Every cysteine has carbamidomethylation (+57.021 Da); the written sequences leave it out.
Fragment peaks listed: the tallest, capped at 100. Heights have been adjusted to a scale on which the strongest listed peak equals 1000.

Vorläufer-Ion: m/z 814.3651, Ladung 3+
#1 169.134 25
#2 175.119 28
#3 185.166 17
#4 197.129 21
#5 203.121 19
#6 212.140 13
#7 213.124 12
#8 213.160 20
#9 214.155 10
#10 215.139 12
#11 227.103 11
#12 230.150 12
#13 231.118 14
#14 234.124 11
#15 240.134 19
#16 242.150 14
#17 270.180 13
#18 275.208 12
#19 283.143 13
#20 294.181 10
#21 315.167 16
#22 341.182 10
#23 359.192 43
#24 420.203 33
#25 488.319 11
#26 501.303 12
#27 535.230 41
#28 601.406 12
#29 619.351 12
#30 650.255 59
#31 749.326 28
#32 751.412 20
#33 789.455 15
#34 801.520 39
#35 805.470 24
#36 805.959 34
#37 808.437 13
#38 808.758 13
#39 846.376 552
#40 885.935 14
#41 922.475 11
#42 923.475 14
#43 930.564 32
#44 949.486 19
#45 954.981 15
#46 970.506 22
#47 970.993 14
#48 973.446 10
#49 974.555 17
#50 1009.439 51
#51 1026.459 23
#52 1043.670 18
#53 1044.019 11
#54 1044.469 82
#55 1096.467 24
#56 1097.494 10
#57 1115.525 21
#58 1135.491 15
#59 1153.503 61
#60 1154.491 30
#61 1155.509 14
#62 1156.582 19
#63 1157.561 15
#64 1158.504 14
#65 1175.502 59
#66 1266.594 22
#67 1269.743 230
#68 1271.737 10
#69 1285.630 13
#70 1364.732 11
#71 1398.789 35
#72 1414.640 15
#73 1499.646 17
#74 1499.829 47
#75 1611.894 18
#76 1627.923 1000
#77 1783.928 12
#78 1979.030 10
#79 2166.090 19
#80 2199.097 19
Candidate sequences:
1) LVGVMDNDEAMLGSYPVDDNMR, very high, 99%
Mods: none; Theoretical neutral mass: 2440.0709 Da; Precursor mass error: +1.1 ppm; Explained intensity: 34%; Bond coverage: 13 of 21; From protein: CAP-Gly domain-containing protein (NEMVEDRAFT_v1g186704, A7S7S7); Protein positions: 62-83; Protein's organism: Nematostella vectensis; Neutral mass: 2440.073 Da; Stretches of unproven order: L1-V2, V4-A10, N20-M21
Fragment assignments:
175.119  y(1)
185.166  a(2)
213.160  b(2)
270.180  b(3)
420.203  y(3)
535.230  y(4)
650.255  y(5)
749.326  y(6)
846.376  y(7)
1009.439  y(8)
1026.459  b(10)-18
1044.469  b(10)
1096.467  y(9)
1135.491  y(10)-18
1153.503  y(10)
1155.509  y(21)-18(2+)
1175.502  b(11)
1266.594  y(11)
1414.640  b(14)-18

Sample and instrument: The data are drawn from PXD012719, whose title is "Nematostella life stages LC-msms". Sample source (organism): Nematostella vectensis. Peptides were produced with trypsin as the protease. Measurements were performed with Q Exactive as the instrument. Processing: isotope clusters collapsed and converted to charge 1; other peaks left as measured.